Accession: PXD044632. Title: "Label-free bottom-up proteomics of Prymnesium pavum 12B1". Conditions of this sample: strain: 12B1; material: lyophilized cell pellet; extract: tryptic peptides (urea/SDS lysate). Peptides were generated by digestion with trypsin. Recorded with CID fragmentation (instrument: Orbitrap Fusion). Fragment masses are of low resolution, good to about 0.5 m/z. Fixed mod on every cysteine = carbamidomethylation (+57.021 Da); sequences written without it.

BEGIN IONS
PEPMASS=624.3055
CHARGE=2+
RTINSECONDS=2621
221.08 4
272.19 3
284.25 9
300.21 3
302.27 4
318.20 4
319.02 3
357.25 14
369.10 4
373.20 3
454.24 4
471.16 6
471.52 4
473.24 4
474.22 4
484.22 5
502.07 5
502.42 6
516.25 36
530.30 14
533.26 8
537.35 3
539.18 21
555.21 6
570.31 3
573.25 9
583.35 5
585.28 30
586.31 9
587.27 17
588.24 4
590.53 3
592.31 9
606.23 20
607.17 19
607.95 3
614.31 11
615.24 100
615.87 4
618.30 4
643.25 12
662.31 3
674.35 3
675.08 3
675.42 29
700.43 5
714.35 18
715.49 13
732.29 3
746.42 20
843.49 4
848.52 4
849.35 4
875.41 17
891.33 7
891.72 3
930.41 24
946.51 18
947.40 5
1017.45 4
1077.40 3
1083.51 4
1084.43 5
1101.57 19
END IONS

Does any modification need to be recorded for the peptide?
No reportable modification.

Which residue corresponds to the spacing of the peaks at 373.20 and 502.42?
gap=129.22; residue=glutamate (E); residue mass=129.04

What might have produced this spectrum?
TSIAEAGDDIQK
Posterior probability: 0.99

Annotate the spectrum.
284.25 b3-H2O+; 302.27 b3+; 373.20 b4+; 484.22 b5-H2O+; 502.42 b5+; 530.30 y10++; 573.25 b6+; 615.24 precursor-H2O++; 618.30 y5+; 675.42 y6+; 746.42 y7+; 875.41 y8+; 946.51 y9+; 947.40 y9+ isotope; 1083.51 b11-H2O+; 1101.57 b11+

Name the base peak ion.
Peak at m/z 615.24, assigned precursor-H2O++: the whole peptide after loss of water.

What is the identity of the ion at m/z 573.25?
The peak at m/z 573.25 is the ion b6+, which here means the first 6 residues (TSIAEA), charge 1+.